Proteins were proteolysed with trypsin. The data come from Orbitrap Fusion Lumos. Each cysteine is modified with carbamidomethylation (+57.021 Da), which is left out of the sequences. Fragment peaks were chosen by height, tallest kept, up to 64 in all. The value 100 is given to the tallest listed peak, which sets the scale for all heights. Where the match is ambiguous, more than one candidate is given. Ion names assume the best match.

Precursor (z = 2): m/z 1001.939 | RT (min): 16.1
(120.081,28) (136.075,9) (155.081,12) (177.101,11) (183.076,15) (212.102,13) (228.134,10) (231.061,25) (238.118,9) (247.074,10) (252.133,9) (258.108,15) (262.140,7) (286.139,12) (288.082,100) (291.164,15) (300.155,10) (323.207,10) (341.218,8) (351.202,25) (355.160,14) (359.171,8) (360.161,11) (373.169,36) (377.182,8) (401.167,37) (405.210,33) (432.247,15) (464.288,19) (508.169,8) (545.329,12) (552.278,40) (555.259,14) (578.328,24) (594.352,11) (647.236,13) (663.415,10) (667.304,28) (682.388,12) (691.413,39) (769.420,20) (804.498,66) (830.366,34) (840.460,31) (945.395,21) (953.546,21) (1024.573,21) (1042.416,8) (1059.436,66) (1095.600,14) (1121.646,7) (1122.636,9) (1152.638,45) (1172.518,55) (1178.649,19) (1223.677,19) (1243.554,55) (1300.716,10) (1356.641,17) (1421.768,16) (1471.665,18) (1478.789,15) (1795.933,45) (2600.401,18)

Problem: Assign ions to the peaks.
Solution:
| m/z | ion |
|---|---|
| 291.164 | y3 |
| 405.210 | y4 |
| 552.278 | y5 |
| 667.304 | y6 |
| 830.366 | y7 |
| 945.395 | y8 |
| 1059.436 | y9 |
| 1172.518 | y10 |
| 1243.554 | y11 |
| 1356.641 | y12 |
| 1471.665 | y13 |
| 231.061 | b2 |
| 288.082 | b3 |
| 401.167 | b4 |
| 647.236 | b6 |
| 1042.416 | y9-NH3 |
| 373.169 | a4 |
| 228.134 | IN internal |
| 247.074 | MD internal |
| 286.139 | DGL internal |
| 300.155 | DLA internal |
| 360.161 | LMD internal |
| 508.169 | NDYD internal |
| 120.081 | immonium F |
| 136.075 | immonium Y |

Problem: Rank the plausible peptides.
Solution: DDGLMDLAINDYDFNSGK
Chance of being right: 0.99

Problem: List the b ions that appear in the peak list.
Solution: b2, b3, b4 and b6.

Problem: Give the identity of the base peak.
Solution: m/z 288.082 is b3: the first 3 residues (DDG), charge 1+.

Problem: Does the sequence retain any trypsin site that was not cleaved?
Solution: Count: 0.

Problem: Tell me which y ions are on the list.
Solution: y3, y4, y5, y6, y7, y8, y9, y10, y11, y12 and y13.